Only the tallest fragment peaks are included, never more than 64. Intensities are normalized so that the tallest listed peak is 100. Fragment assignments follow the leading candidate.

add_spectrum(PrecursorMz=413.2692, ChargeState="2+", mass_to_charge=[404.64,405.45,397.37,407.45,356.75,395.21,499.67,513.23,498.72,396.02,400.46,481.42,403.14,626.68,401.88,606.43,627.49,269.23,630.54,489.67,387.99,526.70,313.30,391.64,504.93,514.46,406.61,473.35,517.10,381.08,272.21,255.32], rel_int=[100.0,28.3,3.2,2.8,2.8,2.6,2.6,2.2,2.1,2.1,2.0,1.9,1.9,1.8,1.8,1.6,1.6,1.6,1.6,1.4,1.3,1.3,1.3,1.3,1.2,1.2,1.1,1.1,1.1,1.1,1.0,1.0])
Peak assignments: 404.64 precursor-H2O 2+
Putative peptide: QALLKPR (fairly confident, 95%)
Chemical formula: C37H68N12O9
Explained intensity: 56%
Bonds covered: 0 of 6
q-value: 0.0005

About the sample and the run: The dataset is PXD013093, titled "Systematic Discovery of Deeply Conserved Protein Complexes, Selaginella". Source species: Selaginella moellendorffii. Recorded for this sample: run type: fraction series; material: green tissue; extract: native protein extract, size exclusion chromatography; fraction: SEC fraction 23. Enzymatic digestion was performed using trypsin. For these measurements the instrument was Orbitrap Fusion Lumos. Fragment tolerance: 0.5 m/z.